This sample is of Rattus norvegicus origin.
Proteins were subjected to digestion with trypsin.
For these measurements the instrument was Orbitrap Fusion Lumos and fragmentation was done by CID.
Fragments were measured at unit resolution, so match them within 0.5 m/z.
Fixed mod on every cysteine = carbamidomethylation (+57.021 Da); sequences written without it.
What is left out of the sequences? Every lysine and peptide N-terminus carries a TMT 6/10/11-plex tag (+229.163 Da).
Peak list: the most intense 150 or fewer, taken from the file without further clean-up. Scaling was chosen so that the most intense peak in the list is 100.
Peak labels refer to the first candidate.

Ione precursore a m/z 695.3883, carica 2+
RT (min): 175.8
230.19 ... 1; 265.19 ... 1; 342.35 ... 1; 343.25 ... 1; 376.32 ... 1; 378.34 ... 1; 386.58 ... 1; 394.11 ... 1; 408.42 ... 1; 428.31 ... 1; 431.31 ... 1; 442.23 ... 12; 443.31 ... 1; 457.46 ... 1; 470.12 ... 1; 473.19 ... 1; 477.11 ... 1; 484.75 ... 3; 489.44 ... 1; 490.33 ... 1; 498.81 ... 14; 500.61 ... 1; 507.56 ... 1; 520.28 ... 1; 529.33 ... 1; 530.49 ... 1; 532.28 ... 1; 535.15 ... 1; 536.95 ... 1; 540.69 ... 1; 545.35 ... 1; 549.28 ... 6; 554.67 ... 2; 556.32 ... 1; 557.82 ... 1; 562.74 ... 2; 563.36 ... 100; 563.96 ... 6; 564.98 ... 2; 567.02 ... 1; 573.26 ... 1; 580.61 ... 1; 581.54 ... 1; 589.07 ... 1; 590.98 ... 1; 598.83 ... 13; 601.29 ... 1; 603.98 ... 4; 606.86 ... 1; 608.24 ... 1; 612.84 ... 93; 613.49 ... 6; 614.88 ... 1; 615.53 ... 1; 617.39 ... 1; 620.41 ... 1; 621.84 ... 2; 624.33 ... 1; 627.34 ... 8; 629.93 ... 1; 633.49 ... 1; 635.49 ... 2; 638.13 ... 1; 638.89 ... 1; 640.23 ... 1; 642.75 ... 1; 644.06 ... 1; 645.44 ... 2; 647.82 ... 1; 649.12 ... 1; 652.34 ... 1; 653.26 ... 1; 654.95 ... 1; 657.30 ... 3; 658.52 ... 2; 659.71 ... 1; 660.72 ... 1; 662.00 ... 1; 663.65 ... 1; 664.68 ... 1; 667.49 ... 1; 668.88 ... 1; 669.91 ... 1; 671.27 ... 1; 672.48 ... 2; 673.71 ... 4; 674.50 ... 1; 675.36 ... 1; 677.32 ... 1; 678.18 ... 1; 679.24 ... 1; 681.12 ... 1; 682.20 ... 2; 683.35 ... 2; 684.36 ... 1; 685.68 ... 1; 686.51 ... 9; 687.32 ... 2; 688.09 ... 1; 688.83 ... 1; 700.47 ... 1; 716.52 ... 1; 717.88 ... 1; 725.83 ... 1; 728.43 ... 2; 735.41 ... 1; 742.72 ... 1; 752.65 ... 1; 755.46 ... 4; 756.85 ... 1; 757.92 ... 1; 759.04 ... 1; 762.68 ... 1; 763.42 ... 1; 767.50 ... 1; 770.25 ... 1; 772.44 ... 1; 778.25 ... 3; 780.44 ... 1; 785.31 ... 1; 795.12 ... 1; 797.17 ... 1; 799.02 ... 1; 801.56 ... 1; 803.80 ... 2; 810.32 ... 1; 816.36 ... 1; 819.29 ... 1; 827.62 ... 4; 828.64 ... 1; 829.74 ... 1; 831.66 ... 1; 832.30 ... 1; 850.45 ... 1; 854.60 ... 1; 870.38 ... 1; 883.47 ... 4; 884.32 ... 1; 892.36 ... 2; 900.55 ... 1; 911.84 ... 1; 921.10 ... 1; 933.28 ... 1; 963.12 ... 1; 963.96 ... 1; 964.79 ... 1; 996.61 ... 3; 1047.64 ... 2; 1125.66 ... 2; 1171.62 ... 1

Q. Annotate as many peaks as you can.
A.
y5	635.49
b3	627.34
b4	755.46
b6	996.61
b6^2+	498.81
b7^2+	563.36
b8^2+	612.84
parent-18^2+	686.51

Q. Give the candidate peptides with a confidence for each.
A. IFHQQLEVF
ID confidence: firm
Alternatives: none close

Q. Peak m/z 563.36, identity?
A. The ion b7^2+ gives the peak at m/z 563.36; it corresponds to the first 7 residues (IFHQQLE), charge 2+.

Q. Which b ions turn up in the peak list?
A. b3, b4, b6, b7 and b8.

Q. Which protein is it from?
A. Betaine--homocysteine S-methyltransferase 1 (Bhmt, O09171), residues 140 to 148; it is shared, with other genes numbering 1.